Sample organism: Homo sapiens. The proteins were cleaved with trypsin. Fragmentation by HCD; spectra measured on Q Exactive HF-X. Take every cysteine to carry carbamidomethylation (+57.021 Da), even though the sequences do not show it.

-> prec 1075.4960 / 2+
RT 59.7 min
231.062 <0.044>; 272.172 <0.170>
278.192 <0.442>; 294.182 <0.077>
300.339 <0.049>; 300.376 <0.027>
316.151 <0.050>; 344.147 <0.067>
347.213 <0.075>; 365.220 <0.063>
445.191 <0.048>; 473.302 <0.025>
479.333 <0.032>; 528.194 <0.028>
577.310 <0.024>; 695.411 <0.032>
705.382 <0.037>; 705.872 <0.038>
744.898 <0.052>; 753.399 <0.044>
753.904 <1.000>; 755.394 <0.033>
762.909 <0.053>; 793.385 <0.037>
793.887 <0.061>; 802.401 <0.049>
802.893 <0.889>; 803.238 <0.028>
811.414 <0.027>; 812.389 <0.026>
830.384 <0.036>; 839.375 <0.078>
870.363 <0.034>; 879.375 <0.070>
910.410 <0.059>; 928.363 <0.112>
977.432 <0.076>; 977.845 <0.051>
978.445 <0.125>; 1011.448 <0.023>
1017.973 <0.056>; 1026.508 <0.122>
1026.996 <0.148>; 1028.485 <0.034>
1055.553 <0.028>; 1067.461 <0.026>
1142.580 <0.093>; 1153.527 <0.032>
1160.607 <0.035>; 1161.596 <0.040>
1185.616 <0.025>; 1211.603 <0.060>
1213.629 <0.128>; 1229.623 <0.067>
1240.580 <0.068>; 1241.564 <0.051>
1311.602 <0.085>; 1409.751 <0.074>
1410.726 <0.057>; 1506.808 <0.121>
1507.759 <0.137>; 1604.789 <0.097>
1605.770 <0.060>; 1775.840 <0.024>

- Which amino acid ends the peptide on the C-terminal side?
  Arginine (R)

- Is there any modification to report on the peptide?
  Affirmative: a SILAC label on K16, phosphorylation on S17 and a heavy SILAC label on R19.

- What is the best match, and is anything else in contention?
  DDLSDPPVASSCISEK(+4.03)S(+79.97)PR(+6.02), very strong

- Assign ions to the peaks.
  b(2) 231.062 | y(2) 278.192 | int. PPV 294.182 | a(3) 316.151 | b(3) 344.147 | y(3)-H3PO4 347.213 | int. PPVA 365.220 | y(3) 445.191 | y(4)-H3PO4 479.333 | b(5)-H2O 528.194 | y(4) 577.310 | y(6)-H3PO4 695.411 | y(13)-H3PO4²⁺ 705.382 | y(14)-H3PO4²⁺ 753.904 | y(6) 793.385 | y(14)-H2O²⁺ 793.887 | y(14)²⁺ 802.893 | y(15)-H3PO4²⁺ 811.414 | b(8) 839.375 | b(9) 910.410 | y(18)²⁺ 1017.973 | p-H3PO4²⁺ 1026.508 | y(9)-H3PO4 1055.553 | y(10)-H3PO4 1142.580 | y(9) 1153.527 | y(11)-H3PO4 1213.629 | y(10) 1240.580 | y(11) 1311.602 | y(13)-H3PO4 1409.751 | y(14)-H3PO4 1506.808 | y(14) 1604.789

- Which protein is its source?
  Spindle and kinetochore-associated protein 3 (SKA3, Q8IX90), residues 136 to 154.

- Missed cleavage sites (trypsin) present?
  There are none.

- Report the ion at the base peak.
  m/z 753.904 is identified as y(14)-H3PO4²⁺, representing the last 14 residues (PPVASSCISEKSPR), charge 2+ after loss of phosphoric acid.